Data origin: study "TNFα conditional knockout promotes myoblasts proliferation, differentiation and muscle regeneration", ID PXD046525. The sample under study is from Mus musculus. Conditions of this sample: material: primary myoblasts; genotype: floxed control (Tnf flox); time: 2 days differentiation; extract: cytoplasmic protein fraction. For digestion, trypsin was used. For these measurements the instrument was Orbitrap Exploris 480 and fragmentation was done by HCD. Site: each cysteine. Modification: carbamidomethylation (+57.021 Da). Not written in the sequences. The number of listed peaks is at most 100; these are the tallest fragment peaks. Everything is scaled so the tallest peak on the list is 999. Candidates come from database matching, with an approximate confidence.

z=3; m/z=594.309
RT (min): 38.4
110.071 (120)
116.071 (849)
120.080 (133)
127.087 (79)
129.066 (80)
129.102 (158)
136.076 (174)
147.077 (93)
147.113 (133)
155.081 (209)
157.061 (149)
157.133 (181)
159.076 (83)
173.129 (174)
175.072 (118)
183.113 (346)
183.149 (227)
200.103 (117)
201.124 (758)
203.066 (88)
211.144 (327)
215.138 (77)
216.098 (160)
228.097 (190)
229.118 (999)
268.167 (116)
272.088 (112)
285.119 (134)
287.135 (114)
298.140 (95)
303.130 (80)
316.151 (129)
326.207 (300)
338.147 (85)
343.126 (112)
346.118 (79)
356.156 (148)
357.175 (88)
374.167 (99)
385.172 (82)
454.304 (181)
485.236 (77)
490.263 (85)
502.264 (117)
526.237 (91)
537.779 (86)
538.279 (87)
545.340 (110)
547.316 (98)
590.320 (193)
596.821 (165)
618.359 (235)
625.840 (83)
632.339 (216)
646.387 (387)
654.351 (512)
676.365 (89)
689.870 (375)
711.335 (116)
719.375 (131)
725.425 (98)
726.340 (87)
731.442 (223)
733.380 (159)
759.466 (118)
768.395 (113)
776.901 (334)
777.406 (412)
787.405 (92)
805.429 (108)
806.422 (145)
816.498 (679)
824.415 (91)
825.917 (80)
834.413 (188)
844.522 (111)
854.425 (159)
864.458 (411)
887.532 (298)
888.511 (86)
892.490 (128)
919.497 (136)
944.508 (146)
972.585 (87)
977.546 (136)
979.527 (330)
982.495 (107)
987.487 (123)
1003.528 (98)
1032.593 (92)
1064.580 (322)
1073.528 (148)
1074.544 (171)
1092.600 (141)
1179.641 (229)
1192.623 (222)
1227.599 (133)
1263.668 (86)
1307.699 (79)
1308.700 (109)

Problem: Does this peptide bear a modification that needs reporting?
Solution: Nope.

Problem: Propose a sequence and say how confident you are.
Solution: LDSSAGASLSSDHVKPLP
Probability: 0.99

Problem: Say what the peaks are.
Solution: 116.071 [y1], 326.207 [y3], 454.304 [y4], 892.490 [y8], 979.527 [y9], 490.263 [y9++], 1092.600 [y10], 1179.641 [y11], 590.320 [y11++], 625.840 [y12++], 1307.699 [y13], 654.351 [y13++], 689.870 [y14++], 733.380 [y15++], 776.901 [y16++], 834.413 [y17++], 229.118 [b2], 316.151 [b3], 211.144 [y2-H2O], 768.395 [y16-NH3++], 298.140 [b3-H2O], 385.172 [b4-H2O], 824.415 [b17-H2O++], 201.124 [a2], 200.103 [int AGA], 216.098 [int SAG], 287.135 [int SAGA], 303.130 [int SSAG], 110.071 [immonium H], 777.406 [y16++ isotope], 1308.700 [y13 isotope]

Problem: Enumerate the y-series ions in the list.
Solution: y1, y3, y4, y8, y9, y10, y11, y12, y13, y14, y15, y16 and y17.

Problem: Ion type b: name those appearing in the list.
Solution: b2 and b3.